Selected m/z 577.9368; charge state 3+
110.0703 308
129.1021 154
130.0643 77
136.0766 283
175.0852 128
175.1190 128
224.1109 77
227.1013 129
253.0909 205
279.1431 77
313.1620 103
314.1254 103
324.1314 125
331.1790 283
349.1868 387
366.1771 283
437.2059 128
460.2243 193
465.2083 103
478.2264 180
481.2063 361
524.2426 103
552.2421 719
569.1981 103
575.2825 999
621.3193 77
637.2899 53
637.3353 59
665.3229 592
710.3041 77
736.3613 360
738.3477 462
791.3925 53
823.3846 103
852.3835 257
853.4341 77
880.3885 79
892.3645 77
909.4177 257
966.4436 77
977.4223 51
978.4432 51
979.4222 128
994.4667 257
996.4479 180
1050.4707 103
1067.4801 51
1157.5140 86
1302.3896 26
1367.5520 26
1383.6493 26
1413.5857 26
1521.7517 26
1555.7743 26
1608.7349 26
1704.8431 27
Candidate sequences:
  DLHDAIASGNYPEW[+15.9949]K | 75%
  anything else | 25%
Neutral mass: 1730.789 Da
Explained peaks: 575.2825 -> y4, 552.2421 -> b5, 665.3229 -> b6, 738.3477 -> y5, 349.1868 -> y2, 481.2063 -> b4, 736.3613 -> b7, 110.0703 -> imm. H, 136.0766 -> imm. Y, 331.1790 -> y2-H2O, 366.1771 -> b3, 852.3835 -> y6, 909.4177 -> y7, 994.4667 -> b10, 253.0909 -> int. HD, 460.2243 -> y3-H2O, 478.2264 -> y3, 996.4479 -> y8, 129.1021 -> y1-H2O, 227.1013 -> int. PE, 979.4222 -> y8-NH3, 324.1314 -> int. HDA, 524.2426 -> a5, 823.3846 -> b8, 1050.4707 -> y9-NH3, 1157.5140 -> b11, 279.1431 -> y4-H2O^2+, 977.4223 -> b10-NH3, 978.4432 -> y8-H2O, 1067.4801 -> y9

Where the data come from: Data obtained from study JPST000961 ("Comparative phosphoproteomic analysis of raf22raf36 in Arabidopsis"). The sample was taken from Arabidopsis thaliana. Digestion enzyme: trypsin. Note that the instrument was TripleTOF 5600.